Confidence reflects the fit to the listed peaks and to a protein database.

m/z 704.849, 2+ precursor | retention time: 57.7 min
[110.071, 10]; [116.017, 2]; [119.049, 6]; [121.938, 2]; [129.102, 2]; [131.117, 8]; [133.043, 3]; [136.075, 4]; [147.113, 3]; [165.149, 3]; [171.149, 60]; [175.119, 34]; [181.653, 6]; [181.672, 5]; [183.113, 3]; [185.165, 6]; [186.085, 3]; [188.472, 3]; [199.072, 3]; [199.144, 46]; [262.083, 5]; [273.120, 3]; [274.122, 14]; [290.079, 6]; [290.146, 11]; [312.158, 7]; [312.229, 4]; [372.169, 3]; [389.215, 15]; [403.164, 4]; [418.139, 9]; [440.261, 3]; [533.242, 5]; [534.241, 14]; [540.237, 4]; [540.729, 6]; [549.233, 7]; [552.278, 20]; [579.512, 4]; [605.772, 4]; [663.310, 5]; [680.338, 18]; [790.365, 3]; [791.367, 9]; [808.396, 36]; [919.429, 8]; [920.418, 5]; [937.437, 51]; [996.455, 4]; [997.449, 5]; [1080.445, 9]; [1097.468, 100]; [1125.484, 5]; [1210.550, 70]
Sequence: VVIC(cam)EQQYVDR [0.99]
Modifications: carbamidomethylation on C4; Elemental formula: C60H97N17O20S; Theoretical neutral mass: 1407.6816 Da; Bonds covered: 9 of 10; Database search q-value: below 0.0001; Taxon: Mycobacterium tuberculosis
Assigned peaks: [(175.119, "y_1"), (290.146, "y_2"), (389.215, "y_3"), (552.278, "y_4"), (680.338, "y_5"), (808.396, "y_6"), (937.437, "y_7"), (1097.468, "y_8"), (549.233, "y_8²⁺"), (1210.550, "y_9"), (605.772, "y_9²⁺"), (199.144, "b_2"), (312.229, "b_3"), (273.120, "y_2-NH3"), (663.310, "y_5-NH3"), (791.367, "y_6-NH3"), (919.429, "y_7-H2O"), (920.418, "y_7-NH3"), (1080.445, "y_8-NH3"), (540.237, "y_8-H2O²⁺"), (540.729, "y_8-NH3²⁺"), (171.149, "a_2"), (262.083, "internal C(cam)E-CO"), (274.122, "internal IC(cam)"), (290.079, "internal C(cam)E"), (403.164, "internal IC(cam)E"), (418.139, "internal C(cam)EQ"), (133.043, "imm(C(cam))"), (136.075, "imm(Y)")]

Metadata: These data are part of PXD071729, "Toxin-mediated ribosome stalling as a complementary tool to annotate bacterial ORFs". Material from Mycobacterium tuberculosis H37Rv was analysed. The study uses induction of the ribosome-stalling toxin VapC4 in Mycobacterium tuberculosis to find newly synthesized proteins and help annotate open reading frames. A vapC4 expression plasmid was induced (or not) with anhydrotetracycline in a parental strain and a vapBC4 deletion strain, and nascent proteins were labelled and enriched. Digestion enzyme: trypsin. Run on Orbitrap Eclipse.